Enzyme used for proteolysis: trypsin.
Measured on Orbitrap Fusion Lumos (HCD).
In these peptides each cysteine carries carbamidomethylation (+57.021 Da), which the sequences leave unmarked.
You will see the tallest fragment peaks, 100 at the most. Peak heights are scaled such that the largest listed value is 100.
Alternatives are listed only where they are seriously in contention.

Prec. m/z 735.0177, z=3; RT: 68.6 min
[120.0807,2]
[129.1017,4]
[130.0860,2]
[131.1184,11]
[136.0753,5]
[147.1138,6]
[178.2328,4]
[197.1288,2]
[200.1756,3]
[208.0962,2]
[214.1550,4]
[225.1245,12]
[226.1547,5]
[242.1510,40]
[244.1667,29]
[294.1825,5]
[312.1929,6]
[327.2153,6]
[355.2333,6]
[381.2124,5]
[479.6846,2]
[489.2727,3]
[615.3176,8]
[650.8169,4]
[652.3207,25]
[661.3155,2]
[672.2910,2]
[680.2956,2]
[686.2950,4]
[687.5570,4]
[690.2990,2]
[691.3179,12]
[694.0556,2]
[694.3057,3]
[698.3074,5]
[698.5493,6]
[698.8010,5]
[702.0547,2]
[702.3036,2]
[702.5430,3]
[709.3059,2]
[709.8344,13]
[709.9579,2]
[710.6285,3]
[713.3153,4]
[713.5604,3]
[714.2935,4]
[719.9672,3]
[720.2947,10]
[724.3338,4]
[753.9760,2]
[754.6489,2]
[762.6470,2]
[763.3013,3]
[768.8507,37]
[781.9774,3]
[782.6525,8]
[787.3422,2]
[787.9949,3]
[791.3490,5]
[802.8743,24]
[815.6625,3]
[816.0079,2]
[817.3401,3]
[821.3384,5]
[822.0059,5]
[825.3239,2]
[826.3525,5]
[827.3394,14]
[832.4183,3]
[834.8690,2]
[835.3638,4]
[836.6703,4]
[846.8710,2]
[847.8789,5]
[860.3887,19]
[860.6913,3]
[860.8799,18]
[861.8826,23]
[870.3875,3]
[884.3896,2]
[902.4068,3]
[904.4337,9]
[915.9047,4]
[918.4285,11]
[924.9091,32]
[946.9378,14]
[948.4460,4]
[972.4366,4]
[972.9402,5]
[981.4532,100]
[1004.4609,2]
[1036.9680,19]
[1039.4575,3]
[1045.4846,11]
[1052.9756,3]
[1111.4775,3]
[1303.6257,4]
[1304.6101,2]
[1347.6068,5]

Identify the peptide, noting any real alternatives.
IQLEDWN[Deamidated]GRTSTADYASFK
Conf.: very likely

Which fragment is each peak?
147.1138,y1
294.1825,y2
381.2124,y3
615.3176,y5
1303.6257,y12
652.3207,y12²⁺
709.8344,y13²⁺
802.8743,y14²⁺
860.3887,y15²⁺
924.9091,y16²⁺
981.4532,y17²⁺
1045.4846,y18²⁺
242.1510,b2
355.2333,b3
129.1017,y1-H2O
130.0860,y1-NH3
713.3153,y6-NH3
972.4366,y9-NH3
915.9047,y16-H2O²⁺
972.9402,y17-NH3²⁺
1036.9680,y18-NH3²⁺
225.1245,b2-NH3
214.1550,a2
120.0807,imm F
136.0753,imm Y

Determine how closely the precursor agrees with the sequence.
Theory gives m/z 735.0149; the error is then +3.8 ppm.

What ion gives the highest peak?
The peak at m/z 981.4532 is the ion y17²⁺, which here means the last 17 residues (LEDWNGRTSTADYASFK), charge 2+.